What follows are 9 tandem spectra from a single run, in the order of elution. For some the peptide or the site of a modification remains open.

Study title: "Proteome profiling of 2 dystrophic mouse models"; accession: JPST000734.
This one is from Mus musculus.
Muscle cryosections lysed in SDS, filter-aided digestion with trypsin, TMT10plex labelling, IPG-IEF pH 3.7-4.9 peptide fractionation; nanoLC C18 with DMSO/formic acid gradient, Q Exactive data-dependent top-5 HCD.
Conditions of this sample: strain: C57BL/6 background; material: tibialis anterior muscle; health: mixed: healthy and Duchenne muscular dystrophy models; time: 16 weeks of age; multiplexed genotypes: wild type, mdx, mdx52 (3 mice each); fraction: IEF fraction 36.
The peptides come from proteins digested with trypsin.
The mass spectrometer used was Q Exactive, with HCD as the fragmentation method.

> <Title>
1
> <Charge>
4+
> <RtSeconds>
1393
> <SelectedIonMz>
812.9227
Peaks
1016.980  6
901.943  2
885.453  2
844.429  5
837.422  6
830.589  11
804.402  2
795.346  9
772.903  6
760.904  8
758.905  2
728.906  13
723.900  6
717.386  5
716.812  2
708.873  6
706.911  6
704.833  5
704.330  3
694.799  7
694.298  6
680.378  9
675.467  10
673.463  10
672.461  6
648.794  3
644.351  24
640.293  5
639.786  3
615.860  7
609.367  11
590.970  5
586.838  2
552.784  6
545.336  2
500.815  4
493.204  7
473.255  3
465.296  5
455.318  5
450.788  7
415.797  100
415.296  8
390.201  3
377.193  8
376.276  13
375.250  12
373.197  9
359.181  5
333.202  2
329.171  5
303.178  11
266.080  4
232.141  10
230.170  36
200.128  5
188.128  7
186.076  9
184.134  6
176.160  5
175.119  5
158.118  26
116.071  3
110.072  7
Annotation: y1 (376.276), y3 (830.589), y3^2+ (415.797), y6^2+ (545.336), y8^2+ (609.367), y11^2+ (723.900), b4^2+ (450.788), b6^2+ (586.838), b7^2+ (644.351), b8^2+ (708.873), b9^2+ (772.903), b10^2+ (837.422), b11^2+ (901.943), y13-NH3^2+ (844.429), cleaved tag (230.170)
Suggested sequence: [TMT6plex]-QK[TMT6plex]ANEE[Methyl]DEQEEGGDGASGDPK[TMT6plex]K[TMT6plex]
How sure: 0.45
Close rivals: [TMT6plex]-QK[TMT6plex]ANE[Methyl]EDEQEEGGDGASGDPK[TMT6plex]K[TMT6plex] (0.45)

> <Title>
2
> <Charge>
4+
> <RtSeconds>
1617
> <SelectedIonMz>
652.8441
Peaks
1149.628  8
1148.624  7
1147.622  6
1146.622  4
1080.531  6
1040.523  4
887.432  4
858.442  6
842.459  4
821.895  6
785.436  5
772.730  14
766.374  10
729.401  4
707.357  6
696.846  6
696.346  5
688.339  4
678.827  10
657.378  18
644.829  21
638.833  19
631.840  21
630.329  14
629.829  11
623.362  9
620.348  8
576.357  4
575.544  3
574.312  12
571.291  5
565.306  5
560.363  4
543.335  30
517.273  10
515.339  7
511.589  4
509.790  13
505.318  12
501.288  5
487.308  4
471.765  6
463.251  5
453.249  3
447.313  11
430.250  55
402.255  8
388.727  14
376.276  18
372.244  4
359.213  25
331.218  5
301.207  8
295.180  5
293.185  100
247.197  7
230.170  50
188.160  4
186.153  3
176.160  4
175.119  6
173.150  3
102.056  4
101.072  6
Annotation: y1 (376.276), b1 (301.207), b2 (372.244), b4 (657.378), b5 (785.436), b9 (1147.622), b9^2+ (574.312), b10^2+ (638.833), y2-NH3 (487.308), b9-H2O^2+ (565.306), b10-H2O^2+ (629.829), Imm-Q (101.072), Imm-E (102.056), cleaved tag (230.170), b10-H2O^2+ M+1 (630.329), b9 M+1 (1148.624), b9 M+2 (1149.628)
Suggested sequence: [TMT6plex]-AAREQAGAYEEQLAQMQQK[TMT6plex]
How sure: 0.60

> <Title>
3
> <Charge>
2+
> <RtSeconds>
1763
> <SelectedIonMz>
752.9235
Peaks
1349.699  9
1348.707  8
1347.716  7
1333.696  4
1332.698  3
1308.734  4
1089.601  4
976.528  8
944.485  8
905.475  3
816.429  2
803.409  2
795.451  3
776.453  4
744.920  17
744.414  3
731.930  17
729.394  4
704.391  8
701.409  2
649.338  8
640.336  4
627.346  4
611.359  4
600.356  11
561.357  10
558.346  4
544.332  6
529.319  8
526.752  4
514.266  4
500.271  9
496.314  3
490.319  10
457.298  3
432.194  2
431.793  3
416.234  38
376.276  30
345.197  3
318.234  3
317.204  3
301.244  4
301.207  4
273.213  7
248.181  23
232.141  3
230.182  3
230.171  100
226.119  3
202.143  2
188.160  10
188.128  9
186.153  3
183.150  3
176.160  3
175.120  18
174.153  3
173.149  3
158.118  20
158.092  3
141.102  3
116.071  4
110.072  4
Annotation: y1 (376.276), y2 (490.319), y3 (561.357), y5 (776.453), y7 (976.528), y8 (1089.601), b1 (301.207), b2 (416.234), b3 (529.319), b4 (600.356), b5 (729.394), b6 (816.429), b7 (944.485), y3-NH3 (544.332), a1 (273.213), parent-NH3^2+ (744.414), cleaved tag (230.171)
Suggested sequence: [TMT6plex]-ADIAESQANK[TMT6plex]
How sure: 0.75

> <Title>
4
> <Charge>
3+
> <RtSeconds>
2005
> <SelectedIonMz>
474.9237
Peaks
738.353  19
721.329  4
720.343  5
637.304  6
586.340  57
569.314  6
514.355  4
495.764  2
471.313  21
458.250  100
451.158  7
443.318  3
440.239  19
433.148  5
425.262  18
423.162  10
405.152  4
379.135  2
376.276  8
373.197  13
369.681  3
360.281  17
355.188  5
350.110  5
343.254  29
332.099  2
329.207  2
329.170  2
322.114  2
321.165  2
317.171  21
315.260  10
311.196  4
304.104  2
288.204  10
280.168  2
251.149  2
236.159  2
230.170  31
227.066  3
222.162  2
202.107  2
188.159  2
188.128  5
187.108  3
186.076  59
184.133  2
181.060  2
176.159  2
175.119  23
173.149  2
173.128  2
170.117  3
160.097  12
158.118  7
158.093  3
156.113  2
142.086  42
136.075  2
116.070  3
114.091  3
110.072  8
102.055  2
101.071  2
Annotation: y1 (175.119), y2 (288.204), y3 (425.262), y5 (637.304), y6 (738.353), y6^2+ (369.681), b1 (343.254), b2 (471.313), b3 (586.340), y1-NH3 (158.093), y6-H2O (720.343), y6-NH3 (721.329), b3-NH3 (569.314), a1 (315.260), a2 (443.318), int DD[Dehydrated]H (350.110), int TDD[Dehydrated]H (451.158), Imm-Q (101.071), Imm-H (110.072), cleaved tag (230.170)
Suggested sequence: [TMT6plex]-LQDVTDD[Dehydrated]HIR
How sure: 0.45
Close rivals: [TMT6plex]-LQDVTD[Dehydrated]DHIR (0.40)

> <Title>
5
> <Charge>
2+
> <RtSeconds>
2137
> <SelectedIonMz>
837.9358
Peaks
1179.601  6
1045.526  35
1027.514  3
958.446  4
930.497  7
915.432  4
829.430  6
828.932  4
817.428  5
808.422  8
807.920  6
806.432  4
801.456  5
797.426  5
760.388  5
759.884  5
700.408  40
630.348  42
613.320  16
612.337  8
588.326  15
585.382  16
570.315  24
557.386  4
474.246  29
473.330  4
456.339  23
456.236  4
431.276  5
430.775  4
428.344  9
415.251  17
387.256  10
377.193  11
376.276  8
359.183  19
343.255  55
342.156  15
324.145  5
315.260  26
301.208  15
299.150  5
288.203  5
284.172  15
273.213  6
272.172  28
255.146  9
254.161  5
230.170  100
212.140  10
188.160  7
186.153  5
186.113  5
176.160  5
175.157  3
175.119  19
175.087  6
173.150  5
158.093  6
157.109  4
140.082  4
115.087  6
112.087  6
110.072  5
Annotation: y1 (175.119), y2 (272.172), y4 (630.348), b1 (343.255), b2 (456.339), b3 (585.382), b4 (700.408), b5 (801.456), b6 (930.497), b7 (1045.526), y1-H2O (157.109), y1-NH3 (158.093), y2-H2O (254.161), y2-NH3 (255.146), y4-H2O (612.337), y4-NH3 (613.320), y7-NH3 (958.446), b7-H2O (1027.514), a1 (315.260), a2 (428.344), a3 (557.386), parent-H2O^2+ (828.932), parent-NH3^2+ (829.430), int W[Oxidation]R (359.183), int W[Oxidation]RP (456.236), Imm-R-NH3 (112.087), cleaved tag (230.170)
Suggested sequence: [TMT6plex]-LIEDTEDW[Oxidation]RPR
How sure: 0.75

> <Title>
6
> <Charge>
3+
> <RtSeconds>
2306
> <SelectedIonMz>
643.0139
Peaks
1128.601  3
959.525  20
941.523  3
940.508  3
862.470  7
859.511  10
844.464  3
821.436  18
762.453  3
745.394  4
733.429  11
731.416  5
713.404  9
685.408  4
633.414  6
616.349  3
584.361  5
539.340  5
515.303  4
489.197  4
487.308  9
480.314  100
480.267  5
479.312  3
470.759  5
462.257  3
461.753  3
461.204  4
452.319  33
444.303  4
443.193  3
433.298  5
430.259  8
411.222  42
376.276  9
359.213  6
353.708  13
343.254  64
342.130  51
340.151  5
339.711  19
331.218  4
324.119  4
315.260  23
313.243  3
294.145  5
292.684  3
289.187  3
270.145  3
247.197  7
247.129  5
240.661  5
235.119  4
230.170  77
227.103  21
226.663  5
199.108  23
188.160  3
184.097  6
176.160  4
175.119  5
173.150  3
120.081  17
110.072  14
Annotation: y1 (376.276), y3 (733.429), y4 (862.470), y5 (959.525), y5^2+ (480.267), b1 (343.254), b2 (480.314), b2^2+ (240.661), b3^2+ (289.187), b4^2+ (353.708), b5 (821.436), b5^2+ (411.222), y2-H2O (487.308), y4-H2O (844.464), y5-H2O (941.523), a1 (315.260), a2 (452.319), int PE-CO (199.108), int PE (227.103), int HP (235.119), int PED-H2O (324.119), int PED (342.130), int PEDF (489.197), Imm-H (110.072), Imm-F (120.081), cleaved tag (230.170)
Suggested sequence: [TMT6plex]-LHPEDFPEK[Succinyl]EK[TMT6plex]
How sure: 0.90

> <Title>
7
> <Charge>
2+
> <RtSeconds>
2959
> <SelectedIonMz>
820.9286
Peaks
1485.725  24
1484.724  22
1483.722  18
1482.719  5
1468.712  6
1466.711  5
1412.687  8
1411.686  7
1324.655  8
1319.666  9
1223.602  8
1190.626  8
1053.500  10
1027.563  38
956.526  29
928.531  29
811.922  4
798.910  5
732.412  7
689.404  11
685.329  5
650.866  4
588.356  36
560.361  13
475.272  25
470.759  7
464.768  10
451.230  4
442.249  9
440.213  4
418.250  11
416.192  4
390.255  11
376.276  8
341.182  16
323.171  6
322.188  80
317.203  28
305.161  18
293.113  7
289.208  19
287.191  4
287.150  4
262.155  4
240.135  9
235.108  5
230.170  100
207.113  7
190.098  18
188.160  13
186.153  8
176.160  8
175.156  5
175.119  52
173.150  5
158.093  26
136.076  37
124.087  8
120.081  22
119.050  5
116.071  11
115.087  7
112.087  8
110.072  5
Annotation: y1 (175.119), y2 (322.188), y3 (451.230), y5 (685.329), y9 (1053.500), y11 (1223.602), y12 (1324.655), b1 (317.203), b2 (418.250), b3 (475.272), b4 (588.356), b5 (689.404), b8 (956.526), b9 (1027.563), b10 (1190.626), b11 (1319.666), y1-NH3 (158.093), y2-NH3 (305.161), a1 (289.208), a2 (390.255), a4 (560.361), a8 (928.531), parent-H2O^2+ (811.922), int AY-CO (207.113), int AY (235.108), int YE (293.113), Imm-R-NH3 (112.087), Imm-F (120.081), Imm-Y (136.076), cleaved tag (230.170)
Suggested sequence: [TMT6plex]-STGLTD[Dehydrated]GIAYEFR
How sure: 0.85

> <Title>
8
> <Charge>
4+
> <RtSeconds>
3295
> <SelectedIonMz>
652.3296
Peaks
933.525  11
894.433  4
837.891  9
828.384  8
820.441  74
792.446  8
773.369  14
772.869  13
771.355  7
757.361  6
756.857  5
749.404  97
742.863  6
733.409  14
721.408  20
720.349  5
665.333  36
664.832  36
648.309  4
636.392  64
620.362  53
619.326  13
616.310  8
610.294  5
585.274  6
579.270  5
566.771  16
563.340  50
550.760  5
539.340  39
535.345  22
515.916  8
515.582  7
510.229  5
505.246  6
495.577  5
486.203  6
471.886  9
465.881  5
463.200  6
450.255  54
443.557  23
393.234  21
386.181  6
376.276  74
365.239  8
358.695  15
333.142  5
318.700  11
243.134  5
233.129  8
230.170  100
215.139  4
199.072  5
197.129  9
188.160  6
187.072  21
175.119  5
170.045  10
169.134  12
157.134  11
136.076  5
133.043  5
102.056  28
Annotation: no ion series assigned
Suggested sequence: none found

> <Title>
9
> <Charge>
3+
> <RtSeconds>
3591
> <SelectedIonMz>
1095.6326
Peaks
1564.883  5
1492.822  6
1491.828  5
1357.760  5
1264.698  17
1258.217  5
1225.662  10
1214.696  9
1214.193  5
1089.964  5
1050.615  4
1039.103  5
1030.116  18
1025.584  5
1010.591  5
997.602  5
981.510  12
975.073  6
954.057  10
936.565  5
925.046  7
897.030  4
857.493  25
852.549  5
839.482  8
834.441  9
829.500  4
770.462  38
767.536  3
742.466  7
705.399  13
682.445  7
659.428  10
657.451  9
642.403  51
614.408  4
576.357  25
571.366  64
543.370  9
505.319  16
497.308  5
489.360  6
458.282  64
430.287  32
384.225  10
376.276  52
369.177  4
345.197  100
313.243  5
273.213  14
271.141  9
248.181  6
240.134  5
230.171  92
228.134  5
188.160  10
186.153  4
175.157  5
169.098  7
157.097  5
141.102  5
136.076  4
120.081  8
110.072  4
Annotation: y1 (376.276), y2 (505.319), y3 (576.357), y4 (705.399), y5 (834.441), y6 (981.510), y9 (1264.698), y11 (1491.828), y12^2+ (925.046), y14^2+ (1030.116), y18^2+ (1214.193), b1 (345.197), b2 (458.282), b3 (571.366), b4 (642.403), b5 (770.462), b6 (857.493), b8 (1025.584), b10 (1225.662), b13^2+ (897.030), b14^2+ (954.057), b15^2+ (1010.591), b16^2+ (1039.103), b6-H2O (839.482), a2 (430.287), a3 (543.370), a4 (614.408), a5 (742.466), a6 (829.500), int PA-CO (141.102), int PA (169.098), int NI (228.134), int PAA (240.134), int PAAE (369.177), int PLK[TMT6plex]N (682.445), int PLK[TMT6plex]NIG (852.549), Imm-F (120.081), cleaved tag (230.171), y18^2+ M+1 (1214.696), y11 M+1 (1492.822)
Suggested sequence: [TMT6plex]-DILAQSPAAEPLK[TMT6plex]NIGILFEEAEK[TMT6plex] picked at isotope +1
How sure: 0.99